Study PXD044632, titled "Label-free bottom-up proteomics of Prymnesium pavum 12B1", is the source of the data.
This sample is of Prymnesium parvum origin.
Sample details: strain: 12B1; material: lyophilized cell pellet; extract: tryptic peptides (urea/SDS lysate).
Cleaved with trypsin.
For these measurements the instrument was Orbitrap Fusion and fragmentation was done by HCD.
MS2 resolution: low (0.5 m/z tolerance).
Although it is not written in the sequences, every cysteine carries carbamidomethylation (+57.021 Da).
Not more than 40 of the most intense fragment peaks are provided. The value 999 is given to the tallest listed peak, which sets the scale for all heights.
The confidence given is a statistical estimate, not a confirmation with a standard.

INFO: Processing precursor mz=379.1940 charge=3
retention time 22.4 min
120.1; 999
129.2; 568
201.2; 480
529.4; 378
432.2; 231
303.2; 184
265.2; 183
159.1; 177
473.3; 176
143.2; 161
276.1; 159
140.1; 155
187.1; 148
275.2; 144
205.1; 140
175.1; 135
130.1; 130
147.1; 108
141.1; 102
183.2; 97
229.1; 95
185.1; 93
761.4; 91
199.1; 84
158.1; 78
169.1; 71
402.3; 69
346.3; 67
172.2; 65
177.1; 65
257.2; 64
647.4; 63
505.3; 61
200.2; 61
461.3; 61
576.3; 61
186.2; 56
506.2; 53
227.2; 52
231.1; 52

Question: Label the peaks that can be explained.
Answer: 147.1 is y1 +K; 275.2 is y2 +K; 346.3 is y3 +A; 461.3 is y4 +D; 231.1 is y4 2+; 576.3 is y5 +D; 647.4 is y6 +A; 761.4 is y7 +N; 205.1 is b2 +FG; 276.1 is b3 +A; 129.2 is y1-H2O; 257.2 is y2-H2O; 187.1 is b2-H2O; 177.1 is a2; 120.1 is imm F

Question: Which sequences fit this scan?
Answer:
- FGAVNADDAKK | secure, 99%